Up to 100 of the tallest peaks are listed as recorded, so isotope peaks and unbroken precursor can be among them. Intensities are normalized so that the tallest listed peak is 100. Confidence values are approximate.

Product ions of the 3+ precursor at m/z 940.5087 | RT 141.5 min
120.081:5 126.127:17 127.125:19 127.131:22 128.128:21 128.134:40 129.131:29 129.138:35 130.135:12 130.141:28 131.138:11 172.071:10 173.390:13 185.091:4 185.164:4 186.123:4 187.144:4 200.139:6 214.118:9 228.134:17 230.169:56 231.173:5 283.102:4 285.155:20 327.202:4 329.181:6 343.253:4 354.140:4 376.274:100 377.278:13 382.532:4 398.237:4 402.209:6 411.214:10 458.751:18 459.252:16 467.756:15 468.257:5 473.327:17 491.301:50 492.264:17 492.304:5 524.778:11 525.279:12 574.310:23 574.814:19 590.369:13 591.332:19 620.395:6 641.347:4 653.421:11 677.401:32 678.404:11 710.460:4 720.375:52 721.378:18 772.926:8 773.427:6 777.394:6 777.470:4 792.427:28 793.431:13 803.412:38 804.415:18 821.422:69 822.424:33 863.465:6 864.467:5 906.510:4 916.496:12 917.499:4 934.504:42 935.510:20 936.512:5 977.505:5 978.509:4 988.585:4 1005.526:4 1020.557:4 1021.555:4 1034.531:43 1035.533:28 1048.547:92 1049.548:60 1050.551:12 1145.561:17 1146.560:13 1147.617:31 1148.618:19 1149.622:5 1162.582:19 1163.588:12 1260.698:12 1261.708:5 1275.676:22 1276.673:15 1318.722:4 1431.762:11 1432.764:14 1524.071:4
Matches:
- [TMT6plex]-FDVETINVLGNIIQGNADSVDK[TMT6plex] (firm, 99%)
Modified residues: a TMT 6/10/11-plex tag on the N-terminus and a TMT 6/10/11-plex tag on K22
Theoretical neutral mass: 2818.5118 Da
Explained intensity: 85%
Backbone bonds with an ion: 19 of 21
Precursor neutral mass: 2818.504 Da
Stretches of unproven order: F1-D2, G10-N11
Ion assignments: 376.274 (y1) | 491.301 (y2) | 590.369 (y3) | 677.401 (y4) | 792.427 (y5) | 863.465 (y6) | 977.505 (y7) | 1034.531 (y8) | 1162.582 (y9) | 1275.676 (y10) | 492.264 (b2) | 591.332 (b3) | 720.375 (b4) | 821.422 (b5) | 934.504 (b6) | 1048.547 (b7) | 1147.617 (b8) | 1260.698 (b9) | 1431.762 (b11) | 1145.561 (y9-NH3) | 803.412 (b5-H2O) | 916.496 (b6-H2O) | 793.431 (a5) | 906.510 (a6) | 1020.557 (a7) | 172.071 (GN internal) | 186.123 (NV-CO internal) | 200.139 (IN-CO internal) | 214.118 (NV internal) | 228.134 (IN internal) | 285.155 (LGN internal) | 327.202 (INV internal) | 329.181 (TIN internal) | 398.237 (LGNI internal) | 120.081 (imm F) | 230.169 (cleaved tag) | 126.127 (tag reporter) | 127.125 (tag reporter) | 127.131 (tag reporter) | 128.128 (tag reporter) | 128.134 (tag reporter) | 129.131 (tag reporter) | 129.138 (tag reporter) | 130.135 (tag reporter) | 130.141 (tag reporter) | 131.138 (tag reporter) | 231.173 (cleaved tag+i) | 377.278 (y1+i) | 492.304 (y2+i) | 678.404 (y4+i) | 721.378 (b4+i) | 804.415 (b5-H2O+i) | 822.424 (b5+i) | 864.467 (y6+i) | 917.499 (b6-H2O+i) | 935.510 (b6+i) | 936.512 (b6+2i) | 978.509 (y7+i) | 1021.555 (a7+i) | 1035.533 (y8+i) | 1049.548 (b7+i) | 1050.551 (b7+2i) | 1146.560 (y9-NH3+i) | 1148.618 (b8+i) | 1149.622 (b8+2i) | 1163.588 (y9+i) | 1261.708 (b9+i) | 1276.673 (y10+i) | 1432.764 (b11+i)

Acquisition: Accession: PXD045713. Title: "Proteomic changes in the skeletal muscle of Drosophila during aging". Taxon: Drosophila melanogaster. The sample: run type: fraction series; strain: w1118; material: thorax (skeletal muscle), male; mixed conditions: age 1 week and 8 weeks; fraction: 3. The peptides come from proteins digested with trypsin. Setup: Orbitrap Fusion, HCD.